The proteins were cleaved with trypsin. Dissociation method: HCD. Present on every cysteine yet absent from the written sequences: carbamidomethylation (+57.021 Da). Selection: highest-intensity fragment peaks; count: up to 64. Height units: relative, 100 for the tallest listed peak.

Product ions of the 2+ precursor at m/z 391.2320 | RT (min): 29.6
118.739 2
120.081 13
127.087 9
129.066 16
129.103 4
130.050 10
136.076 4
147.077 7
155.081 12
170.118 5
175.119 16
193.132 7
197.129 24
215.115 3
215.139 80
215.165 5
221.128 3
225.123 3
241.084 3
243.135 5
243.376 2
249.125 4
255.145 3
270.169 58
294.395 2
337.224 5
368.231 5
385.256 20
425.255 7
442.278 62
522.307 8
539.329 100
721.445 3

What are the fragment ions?
y1+ = 175.119 | y3+ = 385.256 | y4+ = 442.278 | y5+ = 539.329 | y5++ = 270.169 | b2+ = 243.135 | y3-NH3+ = 368.231 | y4-NH3+ = 425.255 | y5-NH3+ = 522.307 | b2-H2O+ = 225.123 | a2+ = 215.139 | int(PG-CO) = 127.087 | int(PG) = 155.081

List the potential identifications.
{"EIPGPIR": "confident"}